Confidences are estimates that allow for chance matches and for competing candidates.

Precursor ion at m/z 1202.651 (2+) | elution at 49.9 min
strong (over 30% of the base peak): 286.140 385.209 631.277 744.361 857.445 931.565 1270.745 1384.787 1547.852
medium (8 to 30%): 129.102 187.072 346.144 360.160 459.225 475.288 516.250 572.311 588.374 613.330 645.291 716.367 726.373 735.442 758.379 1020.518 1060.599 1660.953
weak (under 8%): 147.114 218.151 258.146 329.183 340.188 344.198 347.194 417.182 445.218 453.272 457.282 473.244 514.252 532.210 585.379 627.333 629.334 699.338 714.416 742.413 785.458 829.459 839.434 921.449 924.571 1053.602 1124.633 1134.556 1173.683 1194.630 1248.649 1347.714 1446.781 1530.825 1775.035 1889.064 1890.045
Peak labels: 147.114 is y1, 218.151 is y2, 347.194 is y3, 475.288 is y4, 588.374 is y5, 735.442 is y6, 931.565 is y8, 1060.599 is y9, 1173.683 is y10, 1270.745 is y11, 1384.787 is y12, 1547.852 is y13, 1889.064 is y16, 187.072 is b2, 286.140 is b3, 385.209 is b4, 516.250 is b5, 631.277 is b6, 744.361 is b7, 857.445 is b8, 1020.518 is b9, 1134.556 is b10, 129.102 is y1-H2O, 329.183 is y3-H2O, 457.282 is y4-H2O, 1530.825 is y13-NH3, 839.434 is b8-H2O, 258.146 is a3, 716.367 is a7, 340.188 is internal PLE, 344.198 is internal PVF, 346.144 is internal VMD, 360.160 is internal MDL, 459.225 is internal VMDL, 473.244 is internal MDLI, 585.379 is internal PVFLK, 714.416 is internal PVFLKE
Candidate peptides:
- DAVVMDLIYNPLEPVFLKEAK - secure, 99%
Backbone bonds with an ion: 18 of 20 | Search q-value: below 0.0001 | From protein: Shikimate dehydrogenase (NADP(+)) (aroE, Q6LYQ2) | Location: 216-236 | Organism: Methanococcus maripaludis | Stretches of unproven order: D1-A2, P14-V15

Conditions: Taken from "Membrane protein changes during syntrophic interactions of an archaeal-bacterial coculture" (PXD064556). Species listed for the study: Nitratidesulfovibrio vulgaris str. Hildenborough and Methanococcus maripaludis S2. Proteolysis: trypsin. For these measurements the instrument was Orbitrap Exploris 480 and fragmentation was done by HCD.